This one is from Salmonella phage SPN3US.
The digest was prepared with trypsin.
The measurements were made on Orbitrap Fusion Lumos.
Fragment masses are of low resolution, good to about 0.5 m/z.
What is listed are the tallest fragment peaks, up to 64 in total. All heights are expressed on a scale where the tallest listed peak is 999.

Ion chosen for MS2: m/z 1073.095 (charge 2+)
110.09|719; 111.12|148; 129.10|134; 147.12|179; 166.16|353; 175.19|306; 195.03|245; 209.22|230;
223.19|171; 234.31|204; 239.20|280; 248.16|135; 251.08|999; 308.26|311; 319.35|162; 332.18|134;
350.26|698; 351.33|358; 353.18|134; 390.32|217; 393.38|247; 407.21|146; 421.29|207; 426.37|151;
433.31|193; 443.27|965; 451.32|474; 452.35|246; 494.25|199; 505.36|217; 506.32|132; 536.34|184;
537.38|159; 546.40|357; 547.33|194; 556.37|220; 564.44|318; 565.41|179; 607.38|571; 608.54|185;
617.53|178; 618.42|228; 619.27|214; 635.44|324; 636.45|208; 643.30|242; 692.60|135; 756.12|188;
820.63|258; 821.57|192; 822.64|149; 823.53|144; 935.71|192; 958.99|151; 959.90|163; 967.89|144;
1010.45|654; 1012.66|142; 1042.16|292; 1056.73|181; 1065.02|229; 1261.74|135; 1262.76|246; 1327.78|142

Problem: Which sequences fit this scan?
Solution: VLHTLAGKPM(ox)VQHVIDAATK (prob. 99%)

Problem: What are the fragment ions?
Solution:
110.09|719 [imm H]; 111.12|148 [n/a]; 129.10|134 [y(1)-H2O]; 147.12|179 [y(1)]; 166.16|353 [n/a]; 175.19|306 [n/a]; 195.03|245 [n/a]; 209.22|230 [n/a];
223.19|171 [n/a]; 234.31|204 [n/a]; 239.20|280 [n/a]; 248.16|135 [y(2)]; 251.08|999 [n/a]; 308.26|311 [n/a]; 319.35|162 [y(3)]; 332.18|134 [b(3)-H2O];
350.26|698 [b(3)]; 351.33|358 [n/a]; 353.18|134 [n/a]; 390.32|217 [y(4)]; 393.38|247 [n/a]; 407.21|146 [n/a]; 421.29|207 [n/a]; 426.37|151 [n/a];
433.31|193 [b(4)-H2O]; 443.27|965 [n/a]; 451.32|474 [b(4)]; 452.35|246 [n/a]; 494.25|199 [n/a]; 505.36|217 [y(5)]; 506.32|132 [n/a]; 536.34|184 [a(5)];
537.38|159 [n/a]; 546.40|357 [b(5)-H2O]; 547.33|194 [n/a]; 556.37|220 [n/a]; 564.44|318 [b(5)]; 565.41|179 [n/a]; 607.38|571 [n/a]; 608.54|185 [n/a];
617.53|178 [b(6)-H2O]; 618.42|228 [y(6)]; 619.27|214 [n/a]; 635.44|324 [b(6)]; 636.45|208 [n/a]; 643.30|242 [n/a]; 692.60|135 [b(7)]; 756.12|188 [y(14)++];
820.63|258 [b(8)]; 821.57|192 [n/a]; 822.64|149 [n/a]; 823.53|144 [n/a]; 935.71|192 [n/a]; 958.99|151 [n/a]; 959.90|163 [n/a]; 967.89|144 [n/a];
1010.45|654 [n/a]; 1012.66|142 [n/a]; 1042.16|292 [n/a]; 1056.73|181 [n/a]; 1065.02|229 [n/a]; 1261.74|135 [n/a]; 1262.76|246 [n/a]; 1327.78|142 [n/a]

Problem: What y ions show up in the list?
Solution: y1, y2, y3, y4, y5, y6 and y14.